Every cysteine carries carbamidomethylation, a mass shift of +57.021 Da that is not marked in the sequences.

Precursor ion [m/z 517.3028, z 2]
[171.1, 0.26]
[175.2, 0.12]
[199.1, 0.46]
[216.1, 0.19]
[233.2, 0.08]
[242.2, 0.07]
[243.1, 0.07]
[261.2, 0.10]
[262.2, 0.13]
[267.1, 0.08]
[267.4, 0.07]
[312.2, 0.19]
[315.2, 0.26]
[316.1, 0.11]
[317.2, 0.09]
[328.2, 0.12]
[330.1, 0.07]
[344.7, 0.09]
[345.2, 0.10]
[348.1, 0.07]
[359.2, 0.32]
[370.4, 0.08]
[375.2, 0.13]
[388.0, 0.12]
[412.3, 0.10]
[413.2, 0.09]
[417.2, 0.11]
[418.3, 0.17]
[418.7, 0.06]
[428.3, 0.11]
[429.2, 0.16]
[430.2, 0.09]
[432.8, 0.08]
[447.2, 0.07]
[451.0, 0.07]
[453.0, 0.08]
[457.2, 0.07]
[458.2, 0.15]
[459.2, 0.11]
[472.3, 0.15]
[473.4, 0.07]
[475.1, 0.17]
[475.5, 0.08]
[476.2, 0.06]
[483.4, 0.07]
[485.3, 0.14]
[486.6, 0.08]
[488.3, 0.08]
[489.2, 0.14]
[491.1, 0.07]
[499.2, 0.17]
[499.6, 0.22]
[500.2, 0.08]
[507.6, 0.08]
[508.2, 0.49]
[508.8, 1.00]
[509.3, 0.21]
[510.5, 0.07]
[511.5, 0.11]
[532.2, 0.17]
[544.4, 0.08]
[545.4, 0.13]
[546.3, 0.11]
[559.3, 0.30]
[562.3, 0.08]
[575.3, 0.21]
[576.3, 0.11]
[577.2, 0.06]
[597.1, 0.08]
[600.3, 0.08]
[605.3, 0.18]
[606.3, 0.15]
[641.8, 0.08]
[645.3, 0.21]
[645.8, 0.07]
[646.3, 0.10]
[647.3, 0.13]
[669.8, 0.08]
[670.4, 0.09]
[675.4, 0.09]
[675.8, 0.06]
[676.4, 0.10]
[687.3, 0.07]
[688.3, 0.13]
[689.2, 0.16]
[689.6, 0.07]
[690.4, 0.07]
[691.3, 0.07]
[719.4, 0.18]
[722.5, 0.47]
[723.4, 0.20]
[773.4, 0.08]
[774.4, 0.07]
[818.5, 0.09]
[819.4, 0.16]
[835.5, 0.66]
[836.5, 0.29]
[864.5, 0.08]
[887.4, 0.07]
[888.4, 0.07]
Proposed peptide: VVIYSLPSR (high, 99%)
Formula: C48H80N12O13 | Precursor error: -5.5 ppm | Matched intensity: 35% | Backbone bonds with an ion: 7 of 8 | From protein: Non-specific serine/threonine protein kinase (AB1Y20_014301, A0AB34IFE2) | Taxon: Prymnesium parvum
Peak labels:
  508.8 precursor-H2O^2
  835.5 y7
  722.5 y6
  199.1 b2
  359.2 y3
  559.3 y5
  836.5 y7 13C
  171.1 a2
  723.4 y6 13C
  312.2 b3
  418.3 y7^2
  472.3 y4
  262.2 y2
  175.2 y1
  675.4 b6
  562.3 b5
  544.4 b5-H2O

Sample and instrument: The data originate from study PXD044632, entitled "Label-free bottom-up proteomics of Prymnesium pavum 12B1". The sample was taken from Prymnesium parvum. Proteins were proteolysed with trypsin. MS instrument: Orbitrap Fusion | fragmentation: CID. The fragment scans are low resolution (about ±0.5 m/z).